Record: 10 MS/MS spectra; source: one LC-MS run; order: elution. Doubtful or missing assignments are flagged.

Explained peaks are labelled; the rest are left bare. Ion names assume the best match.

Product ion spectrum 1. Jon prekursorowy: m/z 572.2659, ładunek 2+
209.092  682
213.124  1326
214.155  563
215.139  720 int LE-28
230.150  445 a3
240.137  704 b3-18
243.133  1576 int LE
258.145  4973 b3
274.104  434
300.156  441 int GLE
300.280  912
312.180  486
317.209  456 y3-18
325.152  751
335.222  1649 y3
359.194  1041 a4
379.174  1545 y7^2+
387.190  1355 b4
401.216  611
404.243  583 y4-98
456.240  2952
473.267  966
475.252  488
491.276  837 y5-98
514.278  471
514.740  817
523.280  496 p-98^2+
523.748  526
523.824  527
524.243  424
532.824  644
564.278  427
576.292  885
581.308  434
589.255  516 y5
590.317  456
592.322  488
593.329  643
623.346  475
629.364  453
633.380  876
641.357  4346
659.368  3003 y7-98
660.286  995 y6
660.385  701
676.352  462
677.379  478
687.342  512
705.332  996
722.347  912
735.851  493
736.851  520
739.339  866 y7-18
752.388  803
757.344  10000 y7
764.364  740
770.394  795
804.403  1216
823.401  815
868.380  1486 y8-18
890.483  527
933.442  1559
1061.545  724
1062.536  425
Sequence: SGLEPASS(ph)PSK(+4), 0.90; SGLEPAS(ph)SPSK(+4), 0.05
Formula: C44H71[2H]4N12O21P | Calculated mass: 1142.5158 Da | Error: +1.2 ppm | Protein: Nuclear receptor corepressor 2 (NCOR2, Q9Y618) | Species: Homo sapiens | Residues the ladder does not order: S1-L3, S7-S8, P9-K11

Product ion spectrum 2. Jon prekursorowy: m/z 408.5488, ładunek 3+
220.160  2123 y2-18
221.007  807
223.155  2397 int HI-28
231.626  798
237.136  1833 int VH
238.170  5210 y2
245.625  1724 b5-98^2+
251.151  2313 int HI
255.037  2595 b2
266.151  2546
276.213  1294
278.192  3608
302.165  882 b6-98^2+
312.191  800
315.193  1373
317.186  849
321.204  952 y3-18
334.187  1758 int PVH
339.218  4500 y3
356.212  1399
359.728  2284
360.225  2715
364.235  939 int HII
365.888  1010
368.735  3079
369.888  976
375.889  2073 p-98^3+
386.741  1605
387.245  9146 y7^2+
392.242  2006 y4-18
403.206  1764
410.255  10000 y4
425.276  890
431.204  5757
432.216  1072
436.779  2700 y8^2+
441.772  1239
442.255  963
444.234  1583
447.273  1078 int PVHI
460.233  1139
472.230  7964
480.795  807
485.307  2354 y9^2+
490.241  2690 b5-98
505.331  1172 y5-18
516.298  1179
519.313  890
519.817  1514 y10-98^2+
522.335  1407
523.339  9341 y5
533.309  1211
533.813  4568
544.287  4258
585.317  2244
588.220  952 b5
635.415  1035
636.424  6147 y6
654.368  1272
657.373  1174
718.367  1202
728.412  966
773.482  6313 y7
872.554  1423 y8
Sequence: SS(ph)PVHIIATSK(+4), 0.90; S(ph)SPVHIIATSK(+4), 0.05
Formula: C50H83[2H]4N14O19P | Calculated mass: 1222.6261 Da | Error: -1.2 ppm | Protein: HMG box-containing protein 1 (HBP1, O60381) | Species: Homo sapiens | Residues the ladder does not order: S1-S2, S10-K11

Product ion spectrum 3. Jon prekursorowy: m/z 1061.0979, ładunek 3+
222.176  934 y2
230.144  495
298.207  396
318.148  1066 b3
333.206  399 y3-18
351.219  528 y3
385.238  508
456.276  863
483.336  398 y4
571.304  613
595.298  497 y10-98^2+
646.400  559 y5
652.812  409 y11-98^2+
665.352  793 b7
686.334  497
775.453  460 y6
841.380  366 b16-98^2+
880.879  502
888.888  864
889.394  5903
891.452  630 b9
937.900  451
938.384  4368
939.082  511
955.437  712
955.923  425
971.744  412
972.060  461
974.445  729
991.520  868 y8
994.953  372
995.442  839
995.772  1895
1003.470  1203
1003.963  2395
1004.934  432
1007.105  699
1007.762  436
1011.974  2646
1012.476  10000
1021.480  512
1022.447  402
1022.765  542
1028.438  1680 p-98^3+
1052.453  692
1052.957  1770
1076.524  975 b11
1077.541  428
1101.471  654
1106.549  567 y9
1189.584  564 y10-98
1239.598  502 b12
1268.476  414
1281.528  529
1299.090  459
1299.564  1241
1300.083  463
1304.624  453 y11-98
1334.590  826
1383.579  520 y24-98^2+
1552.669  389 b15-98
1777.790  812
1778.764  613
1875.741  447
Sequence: GLM(ox)AGGR(+6)PEGQYS(ph)EDEDT(ph)DTDEYK(+4)EAK(+4), 0.98
Formula: C117[13C]6H181[2H]8N33O59P2S | Calculated mass: 3180.2703 Da | Error: +0.5 ppm | Protein: Chaperone Ric-8A (RIC8A, Q9NPQ8) | Species: Homo sapiens | Residues the ladder does not order: G1-M3, A4-R7, P8-E9, G10-Q11, S13-T18, T20-D21, A26-K27

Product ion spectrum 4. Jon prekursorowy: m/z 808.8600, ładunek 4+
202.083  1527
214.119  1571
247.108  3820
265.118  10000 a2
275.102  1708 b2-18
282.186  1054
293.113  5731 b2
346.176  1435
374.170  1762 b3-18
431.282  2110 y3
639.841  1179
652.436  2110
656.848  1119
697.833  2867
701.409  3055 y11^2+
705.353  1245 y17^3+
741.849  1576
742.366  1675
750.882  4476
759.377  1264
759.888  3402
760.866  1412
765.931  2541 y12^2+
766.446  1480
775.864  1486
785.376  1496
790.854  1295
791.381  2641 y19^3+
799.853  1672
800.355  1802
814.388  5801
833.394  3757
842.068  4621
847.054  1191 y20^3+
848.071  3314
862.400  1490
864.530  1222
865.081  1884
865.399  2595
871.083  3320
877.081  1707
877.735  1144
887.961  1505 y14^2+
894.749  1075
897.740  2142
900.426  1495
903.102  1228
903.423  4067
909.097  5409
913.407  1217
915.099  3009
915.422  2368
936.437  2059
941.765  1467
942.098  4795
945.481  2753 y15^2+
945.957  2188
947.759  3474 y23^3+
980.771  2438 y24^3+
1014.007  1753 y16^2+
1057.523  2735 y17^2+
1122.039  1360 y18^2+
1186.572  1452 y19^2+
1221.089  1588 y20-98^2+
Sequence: EYVNSTS(ph)EESHDEDEIR(+6)PVQQQDLHR(+6), 0.45; EYVNS(ph)TSEESHDEDEIR(+6)PVQQQDLHR(+6), 0.30; EYVNST(ph)SEESHDEDEIR(+6)PVQQQDLHR(+6), 0.15
Protein: Outer mitochondrial transmembrane helix translocase (ATAD1, Q8NBU5) | Species: Homo sapiens

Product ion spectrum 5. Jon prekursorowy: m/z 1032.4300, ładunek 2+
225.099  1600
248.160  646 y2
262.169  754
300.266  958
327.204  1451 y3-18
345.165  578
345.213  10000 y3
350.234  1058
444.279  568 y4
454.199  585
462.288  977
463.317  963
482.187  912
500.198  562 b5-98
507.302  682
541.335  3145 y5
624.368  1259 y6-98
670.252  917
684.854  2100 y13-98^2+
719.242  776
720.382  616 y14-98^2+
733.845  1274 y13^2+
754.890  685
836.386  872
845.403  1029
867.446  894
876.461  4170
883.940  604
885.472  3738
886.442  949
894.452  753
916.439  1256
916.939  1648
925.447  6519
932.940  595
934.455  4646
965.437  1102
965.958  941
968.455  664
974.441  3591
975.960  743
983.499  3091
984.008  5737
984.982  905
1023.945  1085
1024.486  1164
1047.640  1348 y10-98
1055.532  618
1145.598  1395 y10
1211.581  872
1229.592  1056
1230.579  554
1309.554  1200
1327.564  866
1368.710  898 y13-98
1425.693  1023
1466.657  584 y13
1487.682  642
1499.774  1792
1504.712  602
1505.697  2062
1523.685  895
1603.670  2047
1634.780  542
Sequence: ETES(ph)APGS(ph)PRAVT(ph)PVPTK, 0.55; ET(ph)ESAPGS(ph)PRAVT(ph)PVPTK, 0.30; anything else, 0.15
Protein: La-related protein 1 (LARP1, Q6PKG0) | Species: Homo sapiens

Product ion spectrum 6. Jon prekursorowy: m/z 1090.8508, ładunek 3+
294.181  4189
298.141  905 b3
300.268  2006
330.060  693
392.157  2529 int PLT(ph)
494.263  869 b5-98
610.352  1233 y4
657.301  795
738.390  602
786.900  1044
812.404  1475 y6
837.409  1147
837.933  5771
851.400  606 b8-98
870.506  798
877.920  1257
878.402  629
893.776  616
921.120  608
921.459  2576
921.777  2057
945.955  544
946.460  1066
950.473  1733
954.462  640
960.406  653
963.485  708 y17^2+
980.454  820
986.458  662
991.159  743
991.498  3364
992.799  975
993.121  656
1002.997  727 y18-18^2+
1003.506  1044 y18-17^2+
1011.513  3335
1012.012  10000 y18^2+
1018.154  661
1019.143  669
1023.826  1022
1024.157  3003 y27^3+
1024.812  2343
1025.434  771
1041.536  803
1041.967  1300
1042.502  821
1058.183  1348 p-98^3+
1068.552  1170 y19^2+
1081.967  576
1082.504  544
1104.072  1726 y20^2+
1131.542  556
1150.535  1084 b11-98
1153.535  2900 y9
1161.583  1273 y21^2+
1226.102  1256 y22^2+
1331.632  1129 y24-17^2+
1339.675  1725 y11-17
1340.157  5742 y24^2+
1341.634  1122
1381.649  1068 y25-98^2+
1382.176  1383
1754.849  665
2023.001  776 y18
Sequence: AEPLT(ph)PMEDALPPSLSGQAK(+4)PEDSDC(cam)HR(+6)K(+4), 0.90
Formula: C127[13C]6H207[2H]8N38O51PS2 | Calculated mass: 3269.5281 Da | Error: +0.8 ppm | Protein: HMG box transcription factor BBX (BBX, Q8WY36) | Species: Homo sapiens | Residues the ladder does not order: A1-E2, L4-T5, P6-M7, P13-K20, P21-D23, S24-D25, C26-K29

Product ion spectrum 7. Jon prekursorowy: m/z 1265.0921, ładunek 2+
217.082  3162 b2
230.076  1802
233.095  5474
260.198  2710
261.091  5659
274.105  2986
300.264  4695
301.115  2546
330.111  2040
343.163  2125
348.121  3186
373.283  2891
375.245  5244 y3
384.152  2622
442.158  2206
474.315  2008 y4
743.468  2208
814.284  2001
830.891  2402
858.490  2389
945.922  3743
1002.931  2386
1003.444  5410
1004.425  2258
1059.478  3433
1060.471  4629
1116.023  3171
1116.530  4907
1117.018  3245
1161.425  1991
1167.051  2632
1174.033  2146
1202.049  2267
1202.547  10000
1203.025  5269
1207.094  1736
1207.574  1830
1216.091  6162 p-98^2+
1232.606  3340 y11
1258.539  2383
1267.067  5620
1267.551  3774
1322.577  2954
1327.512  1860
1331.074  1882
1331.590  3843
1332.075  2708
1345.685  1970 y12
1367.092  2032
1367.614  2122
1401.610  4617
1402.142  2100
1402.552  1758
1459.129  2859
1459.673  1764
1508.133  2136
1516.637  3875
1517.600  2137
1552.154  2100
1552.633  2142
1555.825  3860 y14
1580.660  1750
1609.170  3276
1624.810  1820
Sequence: ESPFSTSAS(ph)PLLSGSQHFDVPPR(+6), 0.35; ESPFSTS(ph)ASPLLSGSQHFDVPPR(+6), 0.15; ESPFS(ph)TSASPLLSGSQHFDVPPR(+6), 0.10; ES(ph)PFSTSASPLLSGSQHFDVPPR(+6), 0.05; anything else, 0.35

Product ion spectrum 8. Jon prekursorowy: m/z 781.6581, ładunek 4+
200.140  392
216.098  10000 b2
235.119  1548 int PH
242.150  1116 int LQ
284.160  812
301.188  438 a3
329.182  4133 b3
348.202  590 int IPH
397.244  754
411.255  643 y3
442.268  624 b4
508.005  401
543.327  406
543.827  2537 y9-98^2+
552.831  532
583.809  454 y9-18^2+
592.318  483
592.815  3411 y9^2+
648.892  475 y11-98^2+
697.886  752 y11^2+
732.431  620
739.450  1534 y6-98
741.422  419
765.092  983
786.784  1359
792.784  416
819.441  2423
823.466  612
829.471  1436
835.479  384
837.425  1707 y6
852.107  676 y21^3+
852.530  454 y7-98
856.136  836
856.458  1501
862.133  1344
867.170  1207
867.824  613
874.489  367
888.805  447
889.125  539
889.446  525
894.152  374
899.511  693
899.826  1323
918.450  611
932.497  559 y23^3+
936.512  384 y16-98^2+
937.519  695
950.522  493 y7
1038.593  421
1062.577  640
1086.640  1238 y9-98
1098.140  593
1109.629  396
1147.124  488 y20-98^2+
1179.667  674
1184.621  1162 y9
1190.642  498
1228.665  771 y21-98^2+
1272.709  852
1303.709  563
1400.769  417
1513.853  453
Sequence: TNILQYASTR(+6)PPTLS(ph)PIPHIPR(+6)S(ph)PYK(+4), 0.75; TNILQYASTR(+6)PPT(ph)LSPIPHIPR(+6)S(ph)PYK(+4), 0.10; anything else, 0.15
Protein: Retinoblastoma-associated protein (RB1, P06400) | Species: Homo sapiens

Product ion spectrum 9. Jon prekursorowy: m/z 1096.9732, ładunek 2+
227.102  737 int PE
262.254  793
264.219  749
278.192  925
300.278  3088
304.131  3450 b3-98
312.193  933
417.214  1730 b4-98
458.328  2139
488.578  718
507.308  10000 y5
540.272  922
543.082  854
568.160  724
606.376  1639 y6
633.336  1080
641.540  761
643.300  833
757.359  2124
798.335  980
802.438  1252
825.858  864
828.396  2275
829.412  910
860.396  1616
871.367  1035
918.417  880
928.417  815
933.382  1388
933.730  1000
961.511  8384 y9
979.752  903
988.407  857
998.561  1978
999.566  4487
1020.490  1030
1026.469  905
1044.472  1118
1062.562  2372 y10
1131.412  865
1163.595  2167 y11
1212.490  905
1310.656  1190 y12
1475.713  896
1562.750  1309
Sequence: S(ph)FSLSS(ph)NFTTPEEVPTGTK(+4), 0.30; S(ph)FSLS(ph)SNFTTPEEVPTGTK(+4), 0.25; SFS(ph)LSS(ph)NFTTPEEVPTGTK(+4), 0.15; SFS(ph)LS(ph)SNFTTPEEVPTGTK(+4), 0.10; anything else, 0.20
Protein: Zinc finger protein with KRAB and SCAN domains 1 (ZKSCAN1, P17029) | Species: Homo sapiens

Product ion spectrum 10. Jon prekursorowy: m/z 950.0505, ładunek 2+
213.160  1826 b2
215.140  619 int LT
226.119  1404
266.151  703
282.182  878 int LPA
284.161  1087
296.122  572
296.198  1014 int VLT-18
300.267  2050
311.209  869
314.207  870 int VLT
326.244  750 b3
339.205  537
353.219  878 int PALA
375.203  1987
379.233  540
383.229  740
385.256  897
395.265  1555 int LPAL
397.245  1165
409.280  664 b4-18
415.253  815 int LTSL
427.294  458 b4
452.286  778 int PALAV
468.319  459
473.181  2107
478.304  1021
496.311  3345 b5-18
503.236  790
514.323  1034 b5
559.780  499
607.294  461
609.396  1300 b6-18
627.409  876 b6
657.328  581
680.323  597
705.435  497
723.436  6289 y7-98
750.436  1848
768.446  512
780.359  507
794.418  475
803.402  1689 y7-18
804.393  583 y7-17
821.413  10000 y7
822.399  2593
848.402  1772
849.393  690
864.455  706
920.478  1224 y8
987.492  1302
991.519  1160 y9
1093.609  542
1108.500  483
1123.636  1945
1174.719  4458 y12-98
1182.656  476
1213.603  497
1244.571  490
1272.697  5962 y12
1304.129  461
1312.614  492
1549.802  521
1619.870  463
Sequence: IVLTSLPALAVPPPTPT(ph)K(+4), 0.55; IVLTSLPALAVPPPT(ph)PTK(+4), 0.35
Protein: Deformed epidermal autoregulatory factor 1 homolog (DEAF1, O75398) | Species: Homo sapiens

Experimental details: The biological source of the sample is Homo sapiens. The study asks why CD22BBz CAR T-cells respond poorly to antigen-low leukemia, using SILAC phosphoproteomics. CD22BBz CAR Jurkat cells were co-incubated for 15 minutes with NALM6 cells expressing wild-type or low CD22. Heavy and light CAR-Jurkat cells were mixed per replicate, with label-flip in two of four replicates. Enzyme used for proteolysis: trypsin. The spectra come from Q Exactive HF-X, and fragmentation was by HCD.